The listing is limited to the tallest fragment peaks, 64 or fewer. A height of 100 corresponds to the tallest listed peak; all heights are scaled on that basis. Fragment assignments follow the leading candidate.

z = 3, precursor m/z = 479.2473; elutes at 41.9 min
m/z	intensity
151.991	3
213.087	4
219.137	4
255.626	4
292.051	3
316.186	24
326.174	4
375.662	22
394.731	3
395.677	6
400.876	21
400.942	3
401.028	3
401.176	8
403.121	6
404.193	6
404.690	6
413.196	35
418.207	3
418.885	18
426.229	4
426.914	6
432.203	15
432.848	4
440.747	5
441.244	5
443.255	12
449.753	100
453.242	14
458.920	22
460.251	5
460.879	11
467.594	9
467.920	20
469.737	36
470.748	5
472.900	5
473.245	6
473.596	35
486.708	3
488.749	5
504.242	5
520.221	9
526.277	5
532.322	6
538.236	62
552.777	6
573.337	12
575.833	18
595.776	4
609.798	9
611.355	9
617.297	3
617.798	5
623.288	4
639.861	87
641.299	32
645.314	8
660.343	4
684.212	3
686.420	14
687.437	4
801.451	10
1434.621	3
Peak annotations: 460.251 is y4, 573.337 is y5, 686.420 is y6, 801.451 is y7, 449.753 is y8^2, 401.176 is b3, 538.236 is b4, 375.662 is b6^2, 432.203 is b7^2, 488.749 is b8^2, 552.777 is b9^2, 609.798 is b10^2, 645.314 is b11^2, 440.747 is y8-H2O^2, 441.244 is y8-NH3^2, 520.221 is b4-H2O, 473.245 is p-H2O^3
Potential peptides:
1) REDHPDLIQNAK - secure, 99%
PTMs: none
Molecular formula: C60H98N20O21
Precursor error: -1.0 ppm
Explained intensity: 36%
Cleavages seen: 9 of 11
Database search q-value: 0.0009
Source protein: Nucleolar transcription factor 1 (UBTF, P17480)

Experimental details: The sample analysed here came from Homo sapiens. The sample: material: peripheral blood mononuclear cells; clinical group: acute myeloid leukemia; extract: HLA-bound peptides (immunoprecipitation). The analysis was done without digesting the sample with a protease. Precursors were fragmented using CID.